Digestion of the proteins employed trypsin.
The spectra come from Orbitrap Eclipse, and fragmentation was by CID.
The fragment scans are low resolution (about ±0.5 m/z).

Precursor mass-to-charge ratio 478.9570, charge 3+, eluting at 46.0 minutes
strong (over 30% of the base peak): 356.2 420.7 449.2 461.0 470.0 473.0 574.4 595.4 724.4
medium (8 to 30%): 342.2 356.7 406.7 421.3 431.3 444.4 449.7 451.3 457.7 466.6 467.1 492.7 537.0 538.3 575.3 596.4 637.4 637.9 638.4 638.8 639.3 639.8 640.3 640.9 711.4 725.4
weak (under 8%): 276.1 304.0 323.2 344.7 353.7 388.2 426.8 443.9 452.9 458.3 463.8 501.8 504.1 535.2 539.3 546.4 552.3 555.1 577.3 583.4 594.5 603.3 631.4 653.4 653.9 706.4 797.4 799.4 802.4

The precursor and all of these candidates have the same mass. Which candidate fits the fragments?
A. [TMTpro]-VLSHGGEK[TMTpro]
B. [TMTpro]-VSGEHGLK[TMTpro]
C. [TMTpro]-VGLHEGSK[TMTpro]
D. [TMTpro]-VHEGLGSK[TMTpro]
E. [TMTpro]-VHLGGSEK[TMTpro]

Option C. The matched b and y ions number 3 for A, 4 for B, 12 for C, 6 for D and 5 for E.

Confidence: 0.99
Interpreted peaks:
* 356.2 = b4++
* 420.7 = b5++
* 431.3 = y5++
* 449.2 = b6++
* 451.3 = y1+
* 473.0 = precursor-H2O+++
* 492.7 = b7++
* 538.3 = y2+
* 539.3 = y2+ isotope
* 546.4 = a3+
* 574.4 = b3+
* 575.3 = b3+ isotope
* 577.3 = y3-H2O+
* 595.4 = y3+
* 596.4 = y3+ isotope
* 706.4 = y4-H2O+
* 711.4 = b4+
* 724.4 = y4+
* 725.4 = y4+ isotope